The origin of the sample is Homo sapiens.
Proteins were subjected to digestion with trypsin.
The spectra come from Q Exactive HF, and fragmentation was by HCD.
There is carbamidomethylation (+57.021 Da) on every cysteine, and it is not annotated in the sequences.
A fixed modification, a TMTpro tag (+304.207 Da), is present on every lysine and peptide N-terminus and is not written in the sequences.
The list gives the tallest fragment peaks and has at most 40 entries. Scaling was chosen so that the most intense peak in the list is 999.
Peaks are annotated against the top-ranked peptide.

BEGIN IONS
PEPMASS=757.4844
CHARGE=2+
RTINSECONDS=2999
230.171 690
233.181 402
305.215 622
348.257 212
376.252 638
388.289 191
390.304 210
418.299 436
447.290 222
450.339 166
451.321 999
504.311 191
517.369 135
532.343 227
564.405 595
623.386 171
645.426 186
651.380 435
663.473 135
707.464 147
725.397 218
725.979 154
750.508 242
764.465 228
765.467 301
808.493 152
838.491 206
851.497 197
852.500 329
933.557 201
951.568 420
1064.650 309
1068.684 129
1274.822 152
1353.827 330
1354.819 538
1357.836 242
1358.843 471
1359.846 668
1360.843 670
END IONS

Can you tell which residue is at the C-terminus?
Lysine (K).

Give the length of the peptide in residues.
9 residues long.

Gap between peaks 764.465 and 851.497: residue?
Here the gap is 87.032, a match for serine (S) with its residue mass of 87.032.

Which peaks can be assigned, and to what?
305.215 -> cleaved tag, 348.257 -> a1, 376.252 -> b1, 447.290 -> b2, 451.321 -> y1, 504.311 -> b3, 564.405 -> y2, 623.386 -> a4, 651.380 -> b4, 663.473 -> y3, 750.508 -> y4, 764.465 -> b5, 851.497 -> b6

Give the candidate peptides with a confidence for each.
AAGFISVLK
How sure: very strong

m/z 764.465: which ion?
The peak at m/z 764.465 is the ion b5, which here means the first 5 residues (AAGFI), charge 1+.

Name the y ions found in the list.
y1, y2, y3 and y4.

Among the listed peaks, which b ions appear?
b1, b2, b3, b4, b5 and b6.